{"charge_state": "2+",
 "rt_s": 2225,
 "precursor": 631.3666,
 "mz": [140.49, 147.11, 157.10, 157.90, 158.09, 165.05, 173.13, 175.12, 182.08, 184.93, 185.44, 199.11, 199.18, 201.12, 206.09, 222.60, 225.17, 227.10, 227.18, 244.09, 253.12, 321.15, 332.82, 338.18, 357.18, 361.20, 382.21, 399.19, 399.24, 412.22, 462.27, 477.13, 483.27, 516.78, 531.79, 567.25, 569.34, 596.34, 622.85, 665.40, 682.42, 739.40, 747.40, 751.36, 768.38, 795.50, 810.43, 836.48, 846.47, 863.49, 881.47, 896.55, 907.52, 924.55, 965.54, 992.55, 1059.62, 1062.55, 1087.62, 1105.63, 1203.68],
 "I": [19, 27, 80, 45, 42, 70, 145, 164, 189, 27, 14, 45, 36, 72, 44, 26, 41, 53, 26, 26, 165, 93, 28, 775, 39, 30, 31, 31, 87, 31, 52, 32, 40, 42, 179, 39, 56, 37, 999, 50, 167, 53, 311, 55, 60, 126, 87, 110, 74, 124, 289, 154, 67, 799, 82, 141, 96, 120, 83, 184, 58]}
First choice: RIEVALIEYR
Confidence: 0.99
PTMs: none | Formula: C57H96N16O16 | Error: -0.3 ppm | Intensity explained: 64% | Backbone bonds with an ion: 8 of 9 | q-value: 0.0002 | Residues whose order the peaks leave open: V4-A5
Peak identities:
158.09	y1-NH3+
175.12	y1+
199.18	int. LI-CO
227.18	int. LI
321.15	y2-NH3+
338.18	y2+
382.21	b3-NH3+
399.24	b3+
569.34	b5+
622.85	parent-NH3++
665.40	b6-NH3+
682.42	b6+
747.40	y6-NH3+
795.50	b7+
846.47	y7-NH3+
863.49	y7+
896.55	a8+
907.52	b8-NH3+
924.55	b8+
992.55	y8+
1059.62	a9+
1087.62	b9+
1105.63	y9+

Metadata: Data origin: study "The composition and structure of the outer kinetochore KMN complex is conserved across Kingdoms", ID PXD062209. The biological source of the sample is Arabidopsis thaliana. The sample: material: cell suspension culture; extract: GSrhino affinity purification, on-bead digest. The proteins underwent trypsin digestion. The data come from Q Exactive.